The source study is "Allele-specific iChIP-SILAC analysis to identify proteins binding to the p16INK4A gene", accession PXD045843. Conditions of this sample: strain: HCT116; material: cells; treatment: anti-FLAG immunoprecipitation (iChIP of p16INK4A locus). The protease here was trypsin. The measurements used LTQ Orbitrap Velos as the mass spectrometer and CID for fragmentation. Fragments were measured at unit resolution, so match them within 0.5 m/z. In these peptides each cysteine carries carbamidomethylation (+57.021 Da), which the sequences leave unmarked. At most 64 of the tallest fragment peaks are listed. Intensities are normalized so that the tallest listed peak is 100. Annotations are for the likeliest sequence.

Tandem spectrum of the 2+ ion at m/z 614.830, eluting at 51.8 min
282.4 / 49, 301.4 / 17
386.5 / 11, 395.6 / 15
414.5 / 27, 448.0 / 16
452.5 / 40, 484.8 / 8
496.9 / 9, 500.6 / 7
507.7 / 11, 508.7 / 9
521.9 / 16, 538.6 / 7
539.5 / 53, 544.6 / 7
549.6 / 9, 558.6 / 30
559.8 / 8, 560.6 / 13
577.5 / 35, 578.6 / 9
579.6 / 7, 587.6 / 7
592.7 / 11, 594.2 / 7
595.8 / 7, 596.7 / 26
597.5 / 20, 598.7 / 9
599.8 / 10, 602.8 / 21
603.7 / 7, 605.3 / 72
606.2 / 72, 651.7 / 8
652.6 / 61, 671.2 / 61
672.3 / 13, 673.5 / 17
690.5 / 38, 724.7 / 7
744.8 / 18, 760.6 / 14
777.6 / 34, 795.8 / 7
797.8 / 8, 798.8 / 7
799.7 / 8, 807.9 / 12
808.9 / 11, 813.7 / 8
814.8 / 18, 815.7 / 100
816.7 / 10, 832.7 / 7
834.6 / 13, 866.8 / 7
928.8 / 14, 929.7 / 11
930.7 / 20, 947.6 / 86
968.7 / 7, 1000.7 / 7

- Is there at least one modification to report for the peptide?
  Yes, list a heavy SILAC label on R11.

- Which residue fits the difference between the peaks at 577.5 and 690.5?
  Between the peaks lies a gap of 113.0, matching leucine or isoleucine (L/I), for which the residue mass is 113.1.

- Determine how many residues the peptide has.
  11 amino acid residues.

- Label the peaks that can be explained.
  * 282.4 = y(2) +PR[+10.0083]
* 395.6 = y(3) +L
* 452.5 = y(4) +G
* 539.5 = y(5) +S
* 652.6 = y(6) +I
* 815.7 = y(7) +Y
* 928.8 = y(8) +L
* 301.4 = b(3) +DAN
* 414.5 = b(4) +L
* 577.5 = b(5) +Y
* 690.5 = b(6) +I
* 777.6 = b(7) +S
* 834.6 = b(8) +G
* 947.6 = b(9) +L
* 673.5 = b(6)-NH3
* 760.6 = b(7)-NH3
* 930.7 = b(9)-NH3
* 386.5 = a(4)
* 578.6 = b(5) 13C
* 816.7 = y(7) 13C

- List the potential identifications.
  DANLYISGLPR[+10.0083]
Posterior probability: 0.99
Also possible: none in contention

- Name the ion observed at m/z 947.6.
  You are looking at b(9) at m/z 947.6, which corresponds to the first 9 residues (DANLYISGL), charge 1+.